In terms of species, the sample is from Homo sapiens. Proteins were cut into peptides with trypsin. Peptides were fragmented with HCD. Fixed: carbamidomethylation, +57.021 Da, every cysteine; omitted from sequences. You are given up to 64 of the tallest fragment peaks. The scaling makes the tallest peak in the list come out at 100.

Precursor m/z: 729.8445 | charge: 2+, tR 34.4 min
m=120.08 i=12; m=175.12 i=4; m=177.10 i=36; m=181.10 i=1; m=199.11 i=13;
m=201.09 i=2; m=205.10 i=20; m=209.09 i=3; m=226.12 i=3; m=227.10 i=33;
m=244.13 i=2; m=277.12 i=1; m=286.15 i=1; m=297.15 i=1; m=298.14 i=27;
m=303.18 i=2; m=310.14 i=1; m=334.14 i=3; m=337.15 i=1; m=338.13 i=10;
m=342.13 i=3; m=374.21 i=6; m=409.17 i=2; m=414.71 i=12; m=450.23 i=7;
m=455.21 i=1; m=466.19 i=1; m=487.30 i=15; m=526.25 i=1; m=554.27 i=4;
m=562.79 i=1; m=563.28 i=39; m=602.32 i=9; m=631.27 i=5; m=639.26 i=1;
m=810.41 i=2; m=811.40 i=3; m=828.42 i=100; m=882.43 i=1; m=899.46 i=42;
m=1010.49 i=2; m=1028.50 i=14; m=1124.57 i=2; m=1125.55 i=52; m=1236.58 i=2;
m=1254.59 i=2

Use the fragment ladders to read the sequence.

The precursor at m/z 729.8445, charge 2+, has a neutral mass of 1457.674 Da.

y series (read from the C-terminus; start 19.018, water plus a proton):
y1 175.12: +156.10 = R
y2 303.18: +128.06 = Q
y3 374.21: +71.03 = A
y4 487.30: +113.09 = L/I
y5 602.32: +115.02 = D
y7 828.42: +226.10 = possibly E + P
y8 899.46: +71.04 = A
y9 1028.50: +129.04 = maybe E
y10 1125.55: +97.05 = P
y11 1254.59: +129.04 = E
From the last y ion to the intact peptide (MH+): 204.09 = possibly F + G

We read the b series from the N-terminus, starting from a proton (1.007):
b2 205.10: +204.09 = possibly F + G
b3 334.14: +129.04 = E
b 631.27: +297.13 = a stretch that the mass alone does not identify

The steps fix [204.09 Da]EP[129.04 Da]A[226.10 Da]DLAQR, where a mass stands for residues that they leave open. Each L may be isoleucine.

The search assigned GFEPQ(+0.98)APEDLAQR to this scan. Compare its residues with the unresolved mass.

- GF: calculated 204.090, observed 204.09
- Q(+0.98): calculated 129.043, observed 129.04
- PE: calculated 226.095, observed 226.10
Peptide mass: 1457.679 Da (calculated).

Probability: 99%
Ions assigned: 175.12 (y1+) | 303.18 (y2+) | 374.21 (y3+) | 487.30 (y4+) | 602.32 (y5+) | 828.42 (y7+) | 414.71 (y7++) | 899.46 (y8+) | 450.23 (y8++) | 1028.50 (y9+) | 1125.55 (y10+) | 563.28 (y10++) | 1254.59 (y11+) | 205.10 (b2+) | 334.14 (b3+) | 631.27 (b6+) | 286.15 (y2-NH3+) | 810.41 (y7-H2O+) | 811.40 (y7-NH3+) | 882.43 (y8-NH3+) | 1010.49 (y9-H2O+) | 554.27 (y10-H2O++) | 1236.58 (y11-H2O+) | 177.10 (a2+) | 199.11 (EP-CO internal) | 201.09 (Q(+0.98)A internal) | 209.09 (EP-H2O internal) | 227.10 (EP internal) | 277.12 (FE internal) | 298.14 (PQ(+0.98)A internal) | 342.13 (PED internal) | 455.21 (PEDL internal) | 526.25 (PEDLA internal) | 639.26 (PQ(+0.98)APED internal) | 120.08 (Imm-F)